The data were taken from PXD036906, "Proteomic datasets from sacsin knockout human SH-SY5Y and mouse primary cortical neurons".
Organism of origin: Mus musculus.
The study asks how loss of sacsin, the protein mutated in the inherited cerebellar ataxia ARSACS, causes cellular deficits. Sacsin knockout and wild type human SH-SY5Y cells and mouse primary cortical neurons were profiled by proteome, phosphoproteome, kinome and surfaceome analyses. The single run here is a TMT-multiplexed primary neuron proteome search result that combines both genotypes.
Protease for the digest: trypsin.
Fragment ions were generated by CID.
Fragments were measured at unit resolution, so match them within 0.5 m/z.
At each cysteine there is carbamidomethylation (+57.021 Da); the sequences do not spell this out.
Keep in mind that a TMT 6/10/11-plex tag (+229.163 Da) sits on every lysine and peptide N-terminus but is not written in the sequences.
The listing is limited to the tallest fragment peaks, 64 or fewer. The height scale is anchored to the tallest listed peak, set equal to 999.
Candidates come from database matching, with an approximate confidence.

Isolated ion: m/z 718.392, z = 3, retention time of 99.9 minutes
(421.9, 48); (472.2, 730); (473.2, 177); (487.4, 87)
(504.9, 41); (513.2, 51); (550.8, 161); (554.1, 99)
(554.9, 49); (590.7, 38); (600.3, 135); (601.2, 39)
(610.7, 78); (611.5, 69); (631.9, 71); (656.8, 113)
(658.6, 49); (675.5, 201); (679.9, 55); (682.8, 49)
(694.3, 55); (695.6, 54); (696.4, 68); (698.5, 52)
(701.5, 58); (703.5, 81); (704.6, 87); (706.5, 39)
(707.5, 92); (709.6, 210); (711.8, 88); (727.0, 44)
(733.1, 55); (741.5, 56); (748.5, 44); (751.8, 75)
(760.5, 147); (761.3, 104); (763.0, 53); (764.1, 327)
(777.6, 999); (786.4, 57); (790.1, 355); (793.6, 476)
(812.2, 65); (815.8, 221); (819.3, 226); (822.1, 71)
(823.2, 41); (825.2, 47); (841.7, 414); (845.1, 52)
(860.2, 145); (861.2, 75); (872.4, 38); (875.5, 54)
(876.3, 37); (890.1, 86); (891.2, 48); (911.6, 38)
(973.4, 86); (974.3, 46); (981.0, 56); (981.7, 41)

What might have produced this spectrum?
LAVFTVLCEQYQPSLR (confident, 99%)

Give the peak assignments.
* 472.2 = y4
* 473.2 = y4 isotope
* 513.2 = b3
* 590.7 = y9++
* 600.3 = y5
* 601.2 = y5 isotope
* 777.6 = b11++
* 841.7 = b12++
* 860.2 = b6
* 861.2 = b6 isotope
* 890.1 = b13++
* 973.4 = b7
* 974.3 = b7 isotope

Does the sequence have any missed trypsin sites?
No site was missed.

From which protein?
Golgi to ER traffic protein 4 homolog (Get4, Q9D1H7), residues 252 to 267.

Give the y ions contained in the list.
y4, y5 and y9.